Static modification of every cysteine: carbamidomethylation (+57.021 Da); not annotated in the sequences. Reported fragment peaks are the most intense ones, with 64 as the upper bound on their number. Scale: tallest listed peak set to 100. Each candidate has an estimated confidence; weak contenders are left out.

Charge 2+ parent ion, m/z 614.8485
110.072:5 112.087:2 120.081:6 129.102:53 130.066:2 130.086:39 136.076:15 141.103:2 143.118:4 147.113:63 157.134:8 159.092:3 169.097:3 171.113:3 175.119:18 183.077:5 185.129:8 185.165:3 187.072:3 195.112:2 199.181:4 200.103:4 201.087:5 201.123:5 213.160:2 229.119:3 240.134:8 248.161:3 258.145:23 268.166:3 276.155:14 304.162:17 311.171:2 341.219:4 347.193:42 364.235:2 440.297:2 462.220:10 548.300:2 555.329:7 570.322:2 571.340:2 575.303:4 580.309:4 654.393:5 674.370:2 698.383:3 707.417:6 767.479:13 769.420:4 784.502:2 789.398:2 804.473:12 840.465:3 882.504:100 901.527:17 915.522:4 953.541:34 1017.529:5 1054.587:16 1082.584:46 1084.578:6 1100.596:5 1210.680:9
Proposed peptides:
1) IAVRDVLDAEK | 99%
Molecular formula: C53H93N15O18; Calculated mass: 1227.6823 Da; Precursor mass error: +0.1 ppm; Explained intensity: 74%; Backbone bonds with an ion: 8 of 10; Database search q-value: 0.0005; Species: Brachypodium distachyon
Peak labels: Imm-R-NH3 112.087; y(1)-H2O 129.102; y(1)-NH3 130.086; int(AV-CO) 143.118; y(1) 147.113; a(2) 157.134; int(AV) 171.113; int(AE-H2O) 183.077; b(2) 185.129; int(VL-CO) 185.165; int(DA) 187.072; int(AE) 201.087; int(LD-CO) 201.123; int(VL) 213.160; int(LD) 229.119; y(2)-H2O 258.145; y(2) 276.155; y(3) 347.193; b(4) 440.297; y(4) 462.220; b(5) 555.329; y(5) 575.303; b(6) 654.393; y(6) 674.370; b(7) 767.479; y(7) 789.398; b(8) 882.504; b(9) 953.541; a(10) 1054.587; b(10) 1082.584

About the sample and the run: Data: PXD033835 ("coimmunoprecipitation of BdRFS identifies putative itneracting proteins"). Biological source: Brachypodium distachyon. Sample conditions: material: leaf; health: healthy; extract: co-immunoprecipitation eluate, in-gel trypsin digest. Proteins were digested with trypsin. Which instrument? Q Exactive HF. Fragment peaks have been charge-reduced to 1+ wherever their charge could be determined.